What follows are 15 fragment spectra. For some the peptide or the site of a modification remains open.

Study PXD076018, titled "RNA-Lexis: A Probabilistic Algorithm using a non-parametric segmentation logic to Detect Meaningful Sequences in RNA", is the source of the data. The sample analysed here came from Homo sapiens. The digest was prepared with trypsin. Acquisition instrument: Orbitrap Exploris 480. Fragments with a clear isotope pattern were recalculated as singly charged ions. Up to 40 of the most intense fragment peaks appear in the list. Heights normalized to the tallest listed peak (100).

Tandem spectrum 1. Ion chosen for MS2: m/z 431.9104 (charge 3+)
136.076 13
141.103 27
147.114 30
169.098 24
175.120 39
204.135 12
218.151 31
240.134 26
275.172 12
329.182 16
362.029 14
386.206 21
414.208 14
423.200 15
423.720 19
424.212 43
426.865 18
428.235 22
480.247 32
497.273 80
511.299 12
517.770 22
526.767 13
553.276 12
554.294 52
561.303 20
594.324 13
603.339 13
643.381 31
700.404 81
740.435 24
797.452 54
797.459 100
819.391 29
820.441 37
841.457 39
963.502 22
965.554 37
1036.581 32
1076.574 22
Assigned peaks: 204.135 y1+, 275.172 y2+, 603.339 y5+, 700.404 y6+, 797.452 y7+, 965.554 y9+, 1036.581 y10+, 329.182 b3+, 497.273 b5+, 594.324 b6+, 386.206 y3-H2O+, 240.134 b2-H2O+, 480.247 b5-NH3+
Candidate: KEAPAPPKAEAK(+57.02) (25%); alternatively KEAPAPPKAE(+57.02)AK (25%); alternatively KEAPAPPK(+57.02)AEAK (20%)

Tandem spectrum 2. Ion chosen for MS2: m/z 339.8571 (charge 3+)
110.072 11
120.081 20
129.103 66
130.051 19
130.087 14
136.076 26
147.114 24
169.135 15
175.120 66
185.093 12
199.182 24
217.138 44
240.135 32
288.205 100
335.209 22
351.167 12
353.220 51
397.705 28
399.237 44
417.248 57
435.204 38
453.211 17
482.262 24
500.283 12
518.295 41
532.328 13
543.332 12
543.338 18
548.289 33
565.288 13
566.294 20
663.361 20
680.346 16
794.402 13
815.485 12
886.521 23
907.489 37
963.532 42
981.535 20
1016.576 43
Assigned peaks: 175.120 y1+, 288.205 y2+, 417.248 y3+, 518.295 y4+, 399.237 y3-H2O+, 500.283 y4-H2O+, 240.135 b2-H2O+, 353.220 b3-H2O+, 482.262 b4-H2O+
Candidate: EKIETELR (90%)
Molecular formula: C43H76N12O16
Error: -0.7 ppm
Share of listed intensity explained: 37%
Backbone bonds with an ion: 4 of 7

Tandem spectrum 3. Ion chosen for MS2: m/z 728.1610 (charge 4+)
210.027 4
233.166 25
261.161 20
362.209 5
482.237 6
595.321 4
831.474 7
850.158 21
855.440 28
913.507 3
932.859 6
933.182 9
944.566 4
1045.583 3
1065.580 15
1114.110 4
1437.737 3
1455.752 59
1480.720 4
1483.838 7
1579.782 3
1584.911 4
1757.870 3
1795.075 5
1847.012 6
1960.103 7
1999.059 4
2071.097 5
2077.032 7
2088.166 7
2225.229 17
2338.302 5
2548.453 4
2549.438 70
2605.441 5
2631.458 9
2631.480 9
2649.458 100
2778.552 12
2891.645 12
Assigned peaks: 482.237 y4+, 595.321 y5+, 855.440 y7+, 1065.580 y9+, 1847.012 y15+, 1960.103 y16+, 2088.166 y17+, 2225.229 y18+, 2338.302 y19+, 2548.453 y21+, 850.158 y21+++, 2649.458 y22+, 932.859 y23+++, 261.161 b2+, 362.209 b3+, 2778.552 y23-H2O+, 2631.458 b22-NH3+, 233.166 a2+
Candidate: IFTPLLHQIELEKPK(+57.02)PIPYIYGSR (30%); alternatively IFTPLLHQIELEK(+57.02)PKPIPYIYGSR (30%); alternatively IFTPLLHQIE(+57.02)LEKPKPIPYIYGSR (5%); alternatively IFTPLLHQIELE(+57.02)KPKPIPYIYGSR (5%)

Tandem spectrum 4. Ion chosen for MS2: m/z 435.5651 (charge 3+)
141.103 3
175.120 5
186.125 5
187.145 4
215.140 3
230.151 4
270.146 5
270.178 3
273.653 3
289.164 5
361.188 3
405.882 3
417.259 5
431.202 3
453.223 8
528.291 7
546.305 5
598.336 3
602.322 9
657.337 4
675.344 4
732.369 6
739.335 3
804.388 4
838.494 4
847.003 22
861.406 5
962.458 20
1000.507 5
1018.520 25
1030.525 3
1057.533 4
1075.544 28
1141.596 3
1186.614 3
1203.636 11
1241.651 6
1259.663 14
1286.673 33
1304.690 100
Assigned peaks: 175.120 y1+, 289.164 y2+, 417.259 y3+, 546.305 y4+, 273.653 y4++, 675.344 y5+, 861.406 y6+, 962.458 y7+, 1075.544 y8+, 1203.636 y9+, 602.322 y9++, 230.151 b2+, 528.291 y4-H2O+, 657.337 y5-H2O+, 1057.533 y8-H2O+, 1186.614 y9-NH3+, 1304.690 prec+
Candidate: TKLTE(+57.02)EEKNR (50%); alternatively TK(+57.02)LTEEEKNR (15%)

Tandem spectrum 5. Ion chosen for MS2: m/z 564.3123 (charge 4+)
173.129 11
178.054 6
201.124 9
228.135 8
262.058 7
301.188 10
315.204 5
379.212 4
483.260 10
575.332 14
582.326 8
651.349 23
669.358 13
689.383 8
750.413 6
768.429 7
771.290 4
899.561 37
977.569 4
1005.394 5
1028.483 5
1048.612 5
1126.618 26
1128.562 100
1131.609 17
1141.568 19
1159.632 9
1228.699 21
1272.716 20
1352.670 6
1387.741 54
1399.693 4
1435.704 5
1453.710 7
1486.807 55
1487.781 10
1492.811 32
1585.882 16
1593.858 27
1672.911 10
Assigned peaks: 315.204 y3+, 1159.632 y9+, 1272.716 y10+, 1387.741 y11+, 1486.807 y12+, 1585.882 y13+, 1672.911 y14+, 483.260 b5+, 582.326 b6+, 669.358 b7+, 768.429 b8+, 201.124 y2-NH3+, 651.349 b7-H2O+, 750.413 b8-H2O+
Candidate: VPTANVSVVDLTC(+57.02)RLEK(+57.02)PAK (30%); alternatively VPTANVSVVDLTC(+57.02)RLE(+57.02)KPAK (5%)

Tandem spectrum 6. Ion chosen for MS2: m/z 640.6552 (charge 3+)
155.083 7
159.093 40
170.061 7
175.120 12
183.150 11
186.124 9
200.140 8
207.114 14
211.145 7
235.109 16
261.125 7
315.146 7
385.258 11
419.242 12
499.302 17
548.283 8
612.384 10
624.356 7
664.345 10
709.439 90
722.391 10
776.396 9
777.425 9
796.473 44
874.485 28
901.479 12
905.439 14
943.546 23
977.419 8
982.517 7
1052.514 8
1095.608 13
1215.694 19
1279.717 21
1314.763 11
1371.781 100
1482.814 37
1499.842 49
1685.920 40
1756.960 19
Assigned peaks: 175.120 y1+, 385.258 y3+, 499.302 y4+, 612.384 y5+, 709.439 y6+, 796.473 y7+, 943.546 y8+, 977.419 b9+, 155.083 b2-H2O+
Candidate: ATEN(+0.98)DIANFFSPLNPIR (45%); alternatively ATENDIAN(+0.98)FFSPLNPIR (40%)
From protein: Heterogeneous nuclear ribonucleoprotein H3 (HNRNPH3, P31942)

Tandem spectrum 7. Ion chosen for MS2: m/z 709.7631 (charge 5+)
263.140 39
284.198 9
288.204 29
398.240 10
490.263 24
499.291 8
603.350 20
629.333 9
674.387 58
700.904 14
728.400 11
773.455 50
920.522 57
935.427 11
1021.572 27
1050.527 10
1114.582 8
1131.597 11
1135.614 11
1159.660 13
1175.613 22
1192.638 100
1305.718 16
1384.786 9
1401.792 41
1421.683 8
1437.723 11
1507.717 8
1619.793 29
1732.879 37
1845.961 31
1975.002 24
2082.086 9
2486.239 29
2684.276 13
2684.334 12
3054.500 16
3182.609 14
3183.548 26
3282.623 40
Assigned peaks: 935.427 y8+, 1619.793 y13+, 1732.879 y14+, 1845.961 y15+, 1975.002 y16+, 2486.239 y21+, 2684.334 y23+, 263.140 b2+
Candidate: VYVEELKPTPEGDLEILLQKWEN(+0.98)GEC(+57.02)AQKK (80%)

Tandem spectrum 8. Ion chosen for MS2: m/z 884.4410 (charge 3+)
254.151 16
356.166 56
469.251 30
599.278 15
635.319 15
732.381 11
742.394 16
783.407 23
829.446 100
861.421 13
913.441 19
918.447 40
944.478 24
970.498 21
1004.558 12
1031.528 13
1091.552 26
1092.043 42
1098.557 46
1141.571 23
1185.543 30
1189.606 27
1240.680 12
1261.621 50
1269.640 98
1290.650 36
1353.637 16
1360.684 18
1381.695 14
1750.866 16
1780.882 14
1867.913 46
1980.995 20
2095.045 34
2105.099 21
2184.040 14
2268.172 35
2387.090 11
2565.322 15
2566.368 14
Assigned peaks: 732.381 y6+, 861.421 y7+, 918.447 y8+, 1031.528 y9+, 1189.606 y11+, 1290.650 y12+, 742.394 b7+, 970.498 b9+, 1098.557 b10+, 1261.621 b11+, 1360.684 b12+
Candidate: RAEISNAIDQYVTGTIGEDEDLIK with an M+1 precursor (85%)
Molecular formula: C113H184N30O43
Share of listed intensity explained: 26%
Backbone bonds with an ion: 10 of 23
From protein: Bifunctional purine biosynthesis protein ATIC (ATIC, P31939)

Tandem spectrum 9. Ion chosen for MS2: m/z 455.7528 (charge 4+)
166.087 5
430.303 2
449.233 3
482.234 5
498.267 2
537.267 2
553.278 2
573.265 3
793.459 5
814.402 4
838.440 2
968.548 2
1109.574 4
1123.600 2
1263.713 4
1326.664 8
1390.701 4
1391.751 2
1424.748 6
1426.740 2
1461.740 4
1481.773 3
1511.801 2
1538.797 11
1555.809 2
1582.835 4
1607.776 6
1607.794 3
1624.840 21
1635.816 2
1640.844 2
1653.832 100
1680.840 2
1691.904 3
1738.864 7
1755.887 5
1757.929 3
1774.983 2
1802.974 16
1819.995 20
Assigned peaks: 430.303 y4+, 793.459 y7+, 1263.713 y11+, 1691.904 y15+, 1390.701 b12+, 1461.740 b13+, 1819.995 prec+
Candidate: KAEVEGK(+57.02)DLPEHAVLK (20%); alternatively KAEVEGKD(+57.02)LPEHAVLK (5%)

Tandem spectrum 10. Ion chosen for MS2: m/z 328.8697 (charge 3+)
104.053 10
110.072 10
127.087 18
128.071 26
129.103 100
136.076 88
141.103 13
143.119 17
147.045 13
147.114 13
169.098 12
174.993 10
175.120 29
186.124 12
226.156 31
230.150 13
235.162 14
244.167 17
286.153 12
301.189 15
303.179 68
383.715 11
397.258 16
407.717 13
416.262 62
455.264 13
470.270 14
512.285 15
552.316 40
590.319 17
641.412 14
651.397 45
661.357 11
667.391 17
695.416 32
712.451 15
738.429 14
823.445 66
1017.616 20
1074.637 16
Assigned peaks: 175.120 y1+, 303.179 y2+, 416.262 y3+, 230.150 b2+, 301.189 b3+, 286.153 y2-NH3+, 667.391 y5-NH3+, 738.429 y6-NH3+, 552.316 b5-NH3+
Candidate: TKAPK(+43.01)IQR (80%)

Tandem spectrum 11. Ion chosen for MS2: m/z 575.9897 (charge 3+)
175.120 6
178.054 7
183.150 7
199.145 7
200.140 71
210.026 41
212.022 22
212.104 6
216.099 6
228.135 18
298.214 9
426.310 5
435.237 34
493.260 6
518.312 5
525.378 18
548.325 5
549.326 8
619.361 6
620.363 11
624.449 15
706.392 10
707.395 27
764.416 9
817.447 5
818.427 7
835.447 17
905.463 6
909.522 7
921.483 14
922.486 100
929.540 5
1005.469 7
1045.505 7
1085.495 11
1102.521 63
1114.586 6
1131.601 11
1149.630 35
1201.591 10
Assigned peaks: 518.312 y3+, 1005.469 y7+, 1102.521 y8+, 1201.591 y9+, 426.310 b4+, 525.378 b5+, 624.449 b6+, 1085.495 y8-NH3+, 298.214 internal VVV
Candidate: KVVVVVPNEEDWK(+57.02)K (35%)

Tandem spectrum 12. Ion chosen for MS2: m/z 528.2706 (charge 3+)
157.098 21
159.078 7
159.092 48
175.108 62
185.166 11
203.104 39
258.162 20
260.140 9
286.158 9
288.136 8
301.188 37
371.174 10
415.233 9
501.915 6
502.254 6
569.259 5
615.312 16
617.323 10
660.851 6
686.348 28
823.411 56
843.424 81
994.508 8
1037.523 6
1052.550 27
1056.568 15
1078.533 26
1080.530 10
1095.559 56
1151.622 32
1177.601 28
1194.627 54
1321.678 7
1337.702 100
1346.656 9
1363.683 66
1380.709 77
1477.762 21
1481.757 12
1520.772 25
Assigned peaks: 301.188 y3+, 415.233 y4+, 615.312 y6+, 686.348 y7+, 823.411 y8+, 994.508 y9+, 1095.559 y10+, 1194.627 y11+, 1380.709 y12+, 1481.757 y13+, 203.104 b2+, 1078.533 y10-NH3+, 1177.601 y11-NH3+, 1363.683 y12-NH3+, 371.174 b3-H2O+, 175.108 a2+, 258.162 internal WV-CO, 260.140 internal TW-CO, 286.158 internal WV, 288.136 internal TW, 159.092 imm W
Candidate: TTWVTK(+43.01)HAAENPGK (90%)
Molecular formula: C69H107N21O22
Error: +0.0 ppm
Share of listed intensity explained: 63%
Backbone bonds with an ion: 10 of 13
From protein: Heterogeneous nuclear ribonucleoprotein U (HNRNPU, Q00839)

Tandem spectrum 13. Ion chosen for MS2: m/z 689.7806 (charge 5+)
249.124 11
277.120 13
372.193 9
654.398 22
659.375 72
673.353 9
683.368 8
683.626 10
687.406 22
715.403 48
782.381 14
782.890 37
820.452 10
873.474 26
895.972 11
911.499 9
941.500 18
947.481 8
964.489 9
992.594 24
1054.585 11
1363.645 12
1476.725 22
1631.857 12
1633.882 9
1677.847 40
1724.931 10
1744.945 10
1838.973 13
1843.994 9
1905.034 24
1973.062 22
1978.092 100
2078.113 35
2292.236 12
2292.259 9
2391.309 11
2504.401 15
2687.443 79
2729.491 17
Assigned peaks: 659.375 y6+, 873.474 y8+, 1843.994 y17+, 2078.113 y19+, 2292.236 y21+, 2391.309 y22+, 2504.401 y23+, 715.403 b6+, 941.500 b8+, 1054.585 b9+, 820.452 b22+++, 2687.443 b24+, 683.368 y13-NH3++, 687.406 a6+
Candidate: KKTDELPQ(+0.98)LVTLPHPNLHGPEILDVPSTVQK (85%)
Molecular formula: C155H254N40O48
Error: +0.1 ppm
Share of listed intensity explained: 44%
Backbone bonds with an ion: 10 of 30
From protein: Fibronectin (FN1, P02751)

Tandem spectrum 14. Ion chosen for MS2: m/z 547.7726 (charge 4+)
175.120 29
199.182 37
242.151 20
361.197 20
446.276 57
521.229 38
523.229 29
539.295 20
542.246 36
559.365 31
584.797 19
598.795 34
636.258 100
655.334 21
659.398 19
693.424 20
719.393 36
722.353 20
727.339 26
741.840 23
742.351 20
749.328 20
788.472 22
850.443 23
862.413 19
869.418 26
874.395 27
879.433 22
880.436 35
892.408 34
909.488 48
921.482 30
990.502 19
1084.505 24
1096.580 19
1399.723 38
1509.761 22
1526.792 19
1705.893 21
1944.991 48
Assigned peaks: 879.433 y8+, 990.502 y18++, 523.229 b5+, 542.246 b10++, 598.795 b11++, 655.334 b12++, 862.413 y8-NH3+
Candidate: HAAENPGKYN(+0.98)ILGTNTIMDK (60%)

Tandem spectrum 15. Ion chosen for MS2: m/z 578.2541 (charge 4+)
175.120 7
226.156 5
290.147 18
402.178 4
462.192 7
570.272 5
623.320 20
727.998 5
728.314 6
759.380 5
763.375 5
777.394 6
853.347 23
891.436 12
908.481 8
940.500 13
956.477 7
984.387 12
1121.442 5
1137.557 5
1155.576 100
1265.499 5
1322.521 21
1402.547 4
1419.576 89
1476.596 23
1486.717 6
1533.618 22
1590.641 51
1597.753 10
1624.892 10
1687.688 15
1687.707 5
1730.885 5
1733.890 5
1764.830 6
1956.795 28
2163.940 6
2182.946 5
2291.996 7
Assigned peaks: 175.120 y1+, 290.147 y2+, 462.192 y4+, 853.347 y8+, 984.387 y9+, 1121.442 y10+, 1265.499 y12+, 1322.521 y13+, 1419.576 y14+, 1476.596 y15+, 1533.618 y16+, 1590.641 y17+, 1687.688 y18+, 1956.795 y21+, 623.320 b6+, 777.394 b8+, 891.436 b10+, 1402.547 y14-NH3+, 2163.940 y23-H2O+, 759.380 b8-H2O+, 226.156 internal PK
Candidate: (+57.02)-APKPDGPGGGPGGSHMGGNYGDDR (60%); alternatively APK(+57.02)PDGPGGGPGGSHMGGNYGDDR (15%)